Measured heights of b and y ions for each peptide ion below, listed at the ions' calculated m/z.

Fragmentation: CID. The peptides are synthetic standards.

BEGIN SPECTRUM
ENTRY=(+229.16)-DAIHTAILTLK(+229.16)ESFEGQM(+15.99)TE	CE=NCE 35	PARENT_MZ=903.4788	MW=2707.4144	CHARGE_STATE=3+
m/z       I         assignment
=============================
333.692   4         b(4)++
345.197   3         b(1)
396.144   5         y(3)
416.234   2         b(2)
419.735   6         b(6)++
476.277   9         b(7)++
524.202   1         y(4)
529.318   4         b(3)
532.819   2         b(8)++
581.224   7         y(5)
583.343   6         b(9)++
639.885   3         b(10)++
666.377   2         b(4)
710.266   12        y(6)
772.379   23        y(11)++
818.514   48        b(11)++
822.903   7         y(12)++
857.335   11        y(7)
883.035   36        b(12)++
926.551   45        b(13)++
944.367   5         y(8)
951.546   3         b(7)
1000.085  49        b(14)++
1022.029  1         y(16)++
1064.630  100       b(8)
1073.409  9         y(9)
1093.117  4         b(16)++
1157.146  46        b(17)++
1278.762  3         b(10)
1281.188  1         b(19)++
1430.667  2         y(10)
END SPECTRUM

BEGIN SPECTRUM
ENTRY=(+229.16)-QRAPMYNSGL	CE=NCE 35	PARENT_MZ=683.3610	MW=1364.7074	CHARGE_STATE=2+
m/z       I         assignment
=============================
276.155   4         y(3)
358.229   9         b(1)
390.198   3         y(4)
407.234   10        b(5)++
488.765   20        b(6)++
514.330   21        b(2)
545.787   100       b(7)++
553.262   7         y(5)
585.367   22        b(3)
589.303   83        b(8)++
617.814   66        b(9)++
781.355   21        y(7)
813.460   18        b(5)
852.392   11        y(8)
976.524   23        b(6)
1008.493  13        y(9)
1090.567  15        b(7)
1177.599  3         b(8)
1234.620  3         b(9)
END SPECTRUM

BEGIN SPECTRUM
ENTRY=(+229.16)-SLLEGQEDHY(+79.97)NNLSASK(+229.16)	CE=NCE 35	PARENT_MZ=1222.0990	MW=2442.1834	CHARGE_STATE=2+
m/z       I         assignment
=============================
376.276   7         y(1)
430.286   9         b(2)
463.308   10        y(2)
534.345   9         y(3)
543.370   11        b(3)
603.292   6         y(8)++
621.377   17        y(4)
671.821   1         y(9)++
672.413   38        b(4)
729.434   7         b(5)
734.461   9         y(5)
848.504   13        y(6)
855.372   3         b(12)++
857.493   18        b(6)
886.396   4         y(13)++
911.914   2         b(13)++
950.917   2         y(14)++
955.430   1         b(14)++
962.547   16        y(7)
986.536   26        b(7)
990.949   4         b(15)++
1007.459  7         y(15)++
1034.465  2         b(16)++
1064.001  8         y(16)++
1101.562  100       b(8)
1205.577  15        y(8)
1238.621  11        b(9)
1342.635  59        y(9)
1457.662  18        y(10)
1481.651  8         b(10)
1586.705  3         y(11)
1595.694  6         b(11)
1709.737  4         b(12)
1771.785  25        y(13)
1822.821  7         b(13)
1900.828  4         y(14)
1980.890  4         b(15)
END SPECTRUM